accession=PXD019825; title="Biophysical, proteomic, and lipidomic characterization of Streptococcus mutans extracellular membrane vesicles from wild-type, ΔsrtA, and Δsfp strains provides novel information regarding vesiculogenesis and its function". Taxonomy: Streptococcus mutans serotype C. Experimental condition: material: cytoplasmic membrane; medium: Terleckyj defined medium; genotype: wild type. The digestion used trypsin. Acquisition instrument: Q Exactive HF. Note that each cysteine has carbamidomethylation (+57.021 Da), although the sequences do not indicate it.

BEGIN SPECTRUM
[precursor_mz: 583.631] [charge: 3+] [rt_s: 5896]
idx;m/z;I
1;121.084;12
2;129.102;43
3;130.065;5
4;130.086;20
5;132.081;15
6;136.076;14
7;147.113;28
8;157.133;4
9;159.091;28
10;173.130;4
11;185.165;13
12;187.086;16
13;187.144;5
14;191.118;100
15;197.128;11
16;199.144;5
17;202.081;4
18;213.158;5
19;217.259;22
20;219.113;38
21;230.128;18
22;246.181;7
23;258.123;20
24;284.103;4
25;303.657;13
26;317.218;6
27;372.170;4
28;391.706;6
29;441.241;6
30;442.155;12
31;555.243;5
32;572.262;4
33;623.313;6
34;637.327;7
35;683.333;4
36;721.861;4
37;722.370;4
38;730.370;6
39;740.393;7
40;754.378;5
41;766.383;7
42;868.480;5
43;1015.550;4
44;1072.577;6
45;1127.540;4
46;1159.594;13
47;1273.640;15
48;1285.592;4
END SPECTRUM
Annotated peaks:
  129.102 y1-H2O
  130.086 y1-NH3
  147.113 y1
  159.091 imm(W)
  191.118 a2
  202.081 internal-NS
  219.113 b2
  230.128 internal-AW-CO
  246.181 y2
  258.123 internal-AW
  317.218 y3
  572.262 b5-H2O
  637.327 y11++
  721.861 y12-NH3++
  722.370 y6-H2O
  730.370 y12++
  740.393 y6
  868.480 y7
  1015.550 y8
  1072.577 y9
  1159.594 y10
  1273.640 y11
  1285.592 b11
Sequences that fit: {"AFAWNSGFKEFFAVK": "99%"}
Mods: none
Monoisotopic mass: 1747.8722 Da
Bonds covered: 12 of 14
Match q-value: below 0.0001
Source protein: Diaminopimelate decarboxylase (IGS65_000180, A0AAX1K2E6)
Protein positions: 40-54
Neutral mass: 1747.871 Da
Order taken from the database: A1-F2, E10-F11